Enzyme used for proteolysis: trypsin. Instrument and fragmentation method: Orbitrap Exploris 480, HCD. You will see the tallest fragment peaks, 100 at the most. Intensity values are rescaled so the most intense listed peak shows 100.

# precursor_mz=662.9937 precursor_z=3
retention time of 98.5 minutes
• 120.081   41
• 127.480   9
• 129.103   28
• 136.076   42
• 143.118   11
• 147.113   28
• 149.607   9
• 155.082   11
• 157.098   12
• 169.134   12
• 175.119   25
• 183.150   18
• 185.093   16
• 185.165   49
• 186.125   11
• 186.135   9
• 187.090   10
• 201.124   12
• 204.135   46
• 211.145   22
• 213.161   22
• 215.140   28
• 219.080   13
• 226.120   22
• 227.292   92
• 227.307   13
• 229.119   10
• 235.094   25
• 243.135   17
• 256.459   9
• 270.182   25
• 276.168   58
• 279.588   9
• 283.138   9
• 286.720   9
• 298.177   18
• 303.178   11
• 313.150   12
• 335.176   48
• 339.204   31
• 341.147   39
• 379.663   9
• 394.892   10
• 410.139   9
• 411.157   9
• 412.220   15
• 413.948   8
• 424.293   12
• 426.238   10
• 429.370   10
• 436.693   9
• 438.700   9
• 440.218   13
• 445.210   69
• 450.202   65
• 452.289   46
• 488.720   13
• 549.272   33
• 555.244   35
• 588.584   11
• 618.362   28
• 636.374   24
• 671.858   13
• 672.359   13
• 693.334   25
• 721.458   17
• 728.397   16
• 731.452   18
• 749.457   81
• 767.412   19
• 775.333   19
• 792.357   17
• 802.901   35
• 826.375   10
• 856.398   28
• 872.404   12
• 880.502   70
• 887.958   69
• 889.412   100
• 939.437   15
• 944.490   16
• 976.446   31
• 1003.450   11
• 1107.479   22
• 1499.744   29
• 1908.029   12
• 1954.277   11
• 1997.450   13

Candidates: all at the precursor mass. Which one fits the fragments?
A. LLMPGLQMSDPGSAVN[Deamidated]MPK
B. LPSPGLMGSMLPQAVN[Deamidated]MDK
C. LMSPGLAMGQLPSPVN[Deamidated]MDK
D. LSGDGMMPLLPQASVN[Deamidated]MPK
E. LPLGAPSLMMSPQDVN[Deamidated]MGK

E. b and y ion matches: 1 for A, 3 for B, 1 for C, 2 for D and 16 for E.

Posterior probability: 99%
Peaks accounted for: {"889.412": "y8+", "749.457": "b8+", "880.502": "b9+", "445.210": "y8++", "450.202": "y4+", "335.176": "y3+", "204.135": "y2+", "452.289": "b5+", "341.147": "int PQD", "555.244": "int PQDVN[Deamidated]", "549.272": "y5+", "976.446": "y9+", "339.204": "int PLGA", "129.103": "y1-H2O+", "147.113": "y1+", "618.362": "b7-H2O+", "636.374": "b7+", "211.145": "b2+", "226.120": "int GAP", "1107.479": "y10+", "775.333": "y7-NH3+", "298.177": "int PSL", "183.150": "a2+", "731.452": "b8-H2O+", "792.357": "y7+", "721.458": "a8+", "440.218": "int PQDV", "488.720": "y9++", "313.150": "int SPQ", "424.293": "a5+", "186.125": "y2-H2O+", "436.693": "y8-NH3++"}